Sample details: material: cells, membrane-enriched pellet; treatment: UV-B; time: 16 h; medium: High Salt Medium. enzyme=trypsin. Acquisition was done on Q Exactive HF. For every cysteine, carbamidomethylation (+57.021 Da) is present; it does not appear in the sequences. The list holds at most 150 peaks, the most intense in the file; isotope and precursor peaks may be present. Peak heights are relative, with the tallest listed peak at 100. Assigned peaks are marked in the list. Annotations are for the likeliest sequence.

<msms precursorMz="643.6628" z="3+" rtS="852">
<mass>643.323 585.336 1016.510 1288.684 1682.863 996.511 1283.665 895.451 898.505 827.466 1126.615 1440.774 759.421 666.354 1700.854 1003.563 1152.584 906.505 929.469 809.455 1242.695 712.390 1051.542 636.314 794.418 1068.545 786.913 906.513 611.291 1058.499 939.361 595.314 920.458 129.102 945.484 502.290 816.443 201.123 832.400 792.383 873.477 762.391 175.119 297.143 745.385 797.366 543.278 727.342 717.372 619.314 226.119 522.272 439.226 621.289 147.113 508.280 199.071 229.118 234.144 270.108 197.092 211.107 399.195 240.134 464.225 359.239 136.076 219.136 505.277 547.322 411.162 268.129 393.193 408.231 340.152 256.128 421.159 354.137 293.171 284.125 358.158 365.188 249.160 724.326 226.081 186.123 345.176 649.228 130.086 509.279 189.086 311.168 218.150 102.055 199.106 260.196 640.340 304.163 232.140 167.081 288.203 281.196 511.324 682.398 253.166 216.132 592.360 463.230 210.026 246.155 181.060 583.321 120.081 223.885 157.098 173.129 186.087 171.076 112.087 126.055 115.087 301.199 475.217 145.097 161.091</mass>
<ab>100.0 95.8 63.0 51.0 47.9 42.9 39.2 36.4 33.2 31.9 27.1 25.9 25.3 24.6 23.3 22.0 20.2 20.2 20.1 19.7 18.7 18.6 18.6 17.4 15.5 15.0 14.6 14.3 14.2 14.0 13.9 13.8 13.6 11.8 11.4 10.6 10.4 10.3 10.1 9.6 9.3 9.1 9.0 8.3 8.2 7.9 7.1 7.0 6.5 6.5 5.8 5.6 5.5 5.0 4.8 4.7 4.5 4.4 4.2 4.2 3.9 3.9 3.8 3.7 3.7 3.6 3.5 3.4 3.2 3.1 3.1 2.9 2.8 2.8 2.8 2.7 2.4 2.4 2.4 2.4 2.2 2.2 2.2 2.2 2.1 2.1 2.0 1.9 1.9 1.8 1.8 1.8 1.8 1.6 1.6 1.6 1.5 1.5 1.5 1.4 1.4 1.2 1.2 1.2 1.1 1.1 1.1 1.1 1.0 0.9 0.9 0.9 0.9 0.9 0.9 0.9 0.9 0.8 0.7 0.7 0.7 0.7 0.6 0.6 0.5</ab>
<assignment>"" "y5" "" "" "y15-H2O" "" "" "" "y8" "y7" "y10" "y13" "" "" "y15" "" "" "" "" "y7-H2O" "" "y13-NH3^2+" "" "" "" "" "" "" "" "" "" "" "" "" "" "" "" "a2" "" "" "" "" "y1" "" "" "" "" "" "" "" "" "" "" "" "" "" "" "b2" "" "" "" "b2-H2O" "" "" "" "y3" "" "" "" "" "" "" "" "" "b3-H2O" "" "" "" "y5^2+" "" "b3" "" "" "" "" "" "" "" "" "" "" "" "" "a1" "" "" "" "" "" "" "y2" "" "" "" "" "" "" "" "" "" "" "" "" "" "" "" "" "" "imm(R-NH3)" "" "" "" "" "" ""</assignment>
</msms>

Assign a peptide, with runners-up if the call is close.
EVEMGKEDLANKPEAIR
Confidence: confident, 99%